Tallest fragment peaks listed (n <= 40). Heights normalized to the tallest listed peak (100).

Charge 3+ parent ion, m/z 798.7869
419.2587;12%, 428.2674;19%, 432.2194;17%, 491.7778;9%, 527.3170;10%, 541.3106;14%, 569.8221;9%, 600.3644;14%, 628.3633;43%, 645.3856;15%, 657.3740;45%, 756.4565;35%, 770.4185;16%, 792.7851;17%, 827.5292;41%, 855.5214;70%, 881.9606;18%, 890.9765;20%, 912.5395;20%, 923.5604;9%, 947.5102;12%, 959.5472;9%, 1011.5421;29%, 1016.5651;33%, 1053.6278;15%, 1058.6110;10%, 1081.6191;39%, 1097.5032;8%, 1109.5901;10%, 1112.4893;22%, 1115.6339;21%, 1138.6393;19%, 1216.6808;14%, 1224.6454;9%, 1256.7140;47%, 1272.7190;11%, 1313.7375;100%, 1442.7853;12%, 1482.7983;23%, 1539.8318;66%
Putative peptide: RFQPVKVPEPTVDE[Carbamidomethyl]TIQILK
ID confidence: low
Could also be: RFQPVKVPEPTVD[Carbamidomethyl]ETIQILK [very low]
Neutral mass: 2393.339 Da
What each peak is under the best match:
* 419.2587 = b7-H2O²⁺
* 428.2674 = b7²⁺
* 541.3106 = b9²⁺
* 600.3644 = a5
* 628.3633 = b5
* 657.3740 = y11²⁺
* 756.4565 = b6
* 770.4185 = y13²⁺
* 792.7851 = p-H2O³⁺
* 827.5292 = a7
* 855.5214 = b7
* 881.9606 = b15-H2O²⁺
* 890.9765 = b15²⁺
* 947.5102 = b16²⁺
* 1011.5421 = b17²⁺
* 1016.5651 = y8
* 1053.6278 = a9
* 1081.6191 = b9
* 1115.6339 = y9
* 1216.6808 = y10
* 1313.7375 = y11
* 1442.7853 = y12
* 1539.8318 = y13

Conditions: Origin (species): Arabidopsis thaliana. Experimental condition: material: rosette leaf, StrepTactin affinity eluate. Digestion protease: trypsin. The peptides were measured on Q Exactive.